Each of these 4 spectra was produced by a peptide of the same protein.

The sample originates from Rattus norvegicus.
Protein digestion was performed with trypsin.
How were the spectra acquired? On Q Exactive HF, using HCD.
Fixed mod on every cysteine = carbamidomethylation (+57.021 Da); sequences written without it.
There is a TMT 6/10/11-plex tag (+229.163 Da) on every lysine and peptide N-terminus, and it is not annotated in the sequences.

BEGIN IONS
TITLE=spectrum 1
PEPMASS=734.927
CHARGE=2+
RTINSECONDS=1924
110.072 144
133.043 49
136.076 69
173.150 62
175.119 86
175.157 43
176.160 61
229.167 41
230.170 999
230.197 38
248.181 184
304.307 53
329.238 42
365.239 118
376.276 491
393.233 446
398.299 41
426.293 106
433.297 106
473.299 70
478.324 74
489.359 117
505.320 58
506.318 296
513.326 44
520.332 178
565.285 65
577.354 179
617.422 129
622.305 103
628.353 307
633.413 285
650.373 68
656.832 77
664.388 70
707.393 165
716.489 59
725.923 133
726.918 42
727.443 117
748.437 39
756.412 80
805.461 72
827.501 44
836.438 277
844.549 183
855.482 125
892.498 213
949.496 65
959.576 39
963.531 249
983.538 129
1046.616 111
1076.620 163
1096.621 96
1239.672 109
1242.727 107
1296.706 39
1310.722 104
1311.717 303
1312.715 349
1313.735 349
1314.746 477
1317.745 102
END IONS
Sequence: YIASGDISGK
Est. probability: 99%
What each peak is:
m/z 136.076: Y immonium
m/z 230.170: intact tag
m/z 365.239: a1
m/z 376.276: y1
m/z 393.233: b1
m/z 433.297: y2
m/z 478.324: a2
m/z 506.318: b2
m/z 520.332: y3
m/z 577.354: b3
m/z 633.413: y4
m/z 664.388: b4
m/z 725.923: precursor-H2O^2
m/z 748.437: y5
m/z 805.461: y6
m/z 836.438: b6
m/z 892.498: y7
m/z 963.531: y8
m/z 1076.620: y9

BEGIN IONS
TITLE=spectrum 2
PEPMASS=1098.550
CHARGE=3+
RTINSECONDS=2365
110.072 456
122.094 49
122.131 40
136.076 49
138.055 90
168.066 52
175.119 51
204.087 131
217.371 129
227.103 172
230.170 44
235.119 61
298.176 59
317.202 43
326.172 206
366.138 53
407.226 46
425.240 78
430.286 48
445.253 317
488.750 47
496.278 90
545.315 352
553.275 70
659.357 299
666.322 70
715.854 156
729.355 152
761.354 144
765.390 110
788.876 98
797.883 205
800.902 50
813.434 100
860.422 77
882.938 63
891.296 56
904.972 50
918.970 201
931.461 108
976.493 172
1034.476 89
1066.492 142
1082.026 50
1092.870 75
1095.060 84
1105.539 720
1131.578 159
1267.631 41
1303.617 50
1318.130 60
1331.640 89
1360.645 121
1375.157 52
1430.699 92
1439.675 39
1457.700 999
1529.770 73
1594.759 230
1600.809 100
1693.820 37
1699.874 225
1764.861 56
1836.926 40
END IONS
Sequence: SIDNPGYEPEVVAVHPGGDTVAVGGSDGNVR
Est. probability: 99%
What each peak is:
m/z 110.072: H immonium
m/z 136.076: Y immonium
m/z 175.119: y1
m/z 227.103: int(EP)
m/z 230.170: intact tag
m/z 235.119: int(HP)
m/z 317.202: b1
m/z 326.172: int(PEV)
m/z 425.240: int(PEVV)
m/z 430.286: b2
m/z 445.253: y4
m/z 496.278: int(PEVVA)
m/z 545.315: b3
m/z 659.357: b4
m/z 729.355: y16^2
m/z 761.354: y8
m/z 788.876: y17-H2O^2
m/z 797.883: y17^2
m/z 813.434: b6
m/z 860.422: y9
m/z 882.938: y19^2
m/z 918.970: b15^2
m/z 931.461: y10
m/z 976.493: b7
m/z 1082.026: b19^2
m/z 1092.870: precursor-NH3^3
m/z 1095.060: y23^2
m/z 1105.539: b8
m/z 1131.578: y12
m/z 1303.617: y14
m/z 1318.130: y27^2
m/z 1331.640: b10
m/z 1360.645: y15
m/z 1375.157: y28^2
m/z 1430.699: b11
m/z 1457.700: y16
m/z 1529.770: b12
m/z 1594.759: y17
m/z 1600.809: b13
m/z 1693.820: y18
m/z 1699.874: b14
m/z 1764.861: y19
m/z 1836.926: b15

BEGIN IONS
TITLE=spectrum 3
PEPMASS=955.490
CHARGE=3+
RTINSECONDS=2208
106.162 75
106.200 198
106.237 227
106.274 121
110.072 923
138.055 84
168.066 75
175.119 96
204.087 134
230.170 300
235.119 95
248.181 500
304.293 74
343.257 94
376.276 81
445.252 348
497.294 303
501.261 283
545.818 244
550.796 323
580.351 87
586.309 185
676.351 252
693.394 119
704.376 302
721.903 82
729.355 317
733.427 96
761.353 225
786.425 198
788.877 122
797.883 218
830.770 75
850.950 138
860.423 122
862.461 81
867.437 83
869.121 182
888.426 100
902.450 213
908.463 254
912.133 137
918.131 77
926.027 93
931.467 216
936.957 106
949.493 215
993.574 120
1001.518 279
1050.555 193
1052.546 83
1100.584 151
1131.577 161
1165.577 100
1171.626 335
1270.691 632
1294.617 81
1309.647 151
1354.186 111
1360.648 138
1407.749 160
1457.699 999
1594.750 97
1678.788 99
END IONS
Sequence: PGYEPEVVAVHPGGDTVAVGGSDGNVR
Est. probability: 99%
What each peak is:
m/z 110.072: H immonium
m/z 175.119: y1
m/z 230.170: intact tag
m/z 235.119: int(HP)
m/z 445.252: y4
m/z 676.351: b4
m/z 704.376: b11^2
m/z 729.355: y16^2
m/z 761.353: y8
m/z 788.877: y17-H2O^2
m/z 797.883: y17^2
m/z 860.423: y9
m/z 867.437: b15^2
m/z 902.450: b6
m/z 931.467: y10
m/z 1001.518: b7
m/z 1052.546: b19^2
m/z 1100.584: b8
m/z 1131.577: y12
m/z 1171.626: b9
m/z 1270.691: b10
m/z 1360.648: y15
m/z 1407.749: b11
m/z 1457.699: y16
m/z 1594.750: y17

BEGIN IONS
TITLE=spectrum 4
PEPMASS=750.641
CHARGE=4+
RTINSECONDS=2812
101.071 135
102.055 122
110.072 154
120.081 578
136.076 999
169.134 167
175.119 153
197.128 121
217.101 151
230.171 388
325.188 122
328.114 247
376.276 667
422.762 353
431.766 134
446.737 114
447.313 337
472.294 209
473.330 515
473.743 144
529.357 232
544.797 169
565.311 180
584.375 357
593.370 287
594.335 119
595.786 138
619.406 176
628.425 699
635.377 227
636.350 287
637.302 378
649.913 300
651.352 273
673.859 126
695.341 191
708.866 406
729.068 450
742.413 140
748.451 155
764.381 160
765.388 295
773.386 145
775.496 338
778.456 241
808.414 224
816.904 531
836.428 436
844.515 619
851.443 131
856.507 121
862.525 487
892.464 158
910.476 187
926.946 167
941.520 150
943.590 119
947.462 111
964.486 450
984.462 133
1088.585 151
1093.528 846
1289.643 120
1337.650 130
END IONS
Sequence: VVTVFSVADGYSEN[Deamidated]NVFYGHHAK
Est. probability: 85%
Alternatives: VVTVFSVADGYSENN[Deamidated]VFYGHHAK (10%)
These differ only in where the modification sits.
What each peak is for the leading candidate:
m/z 102.055: E immonium
m/z 110.072: H immonium
m/z 120.081: F immonium
m/z 136.076: Y immonium
m/z 230.171: intact tag
m/z 376.276: y1
m/z 447.313: y2
m/z 529.357: b3
m/z 544.797: y7^2
m/z 584.375: y3
m/z 594.335: y8^2
m/z 628.425: b4
m/z 651.352: y9^2
m/z 708.866: y10^2
m/z 764.381: y11-H2O^2
m/z 773.386: y11^2
m/z 775.496: b5
m/z 778.456: y5
m/z 816.904: y12^2
m/z 844.515: b6-H2O
m/z 862.525: b6
m/z 926.946: y14^2
m/z 941.520: y6
m/z 943.590: b7-H2O
m/z 984.462: y15^2
m/z 1088.585: y7

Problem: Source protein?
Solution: WD repeat-containing protein 1 (Wdr1, Q5RKI0).

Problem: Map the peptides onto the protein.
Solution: YIASGDISGK (72-81), SIDNPGYEPEVVAVHPGGDTVAVGGSDGNVR (440-470), PGYEPEVVAVHPGGDTVAVGGSDGNVR (444-470), VVTVFSVADGYSENNVFYGHHAK (512-534).

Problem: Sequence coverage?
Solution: Out of 606 residues, 64; that is 11%.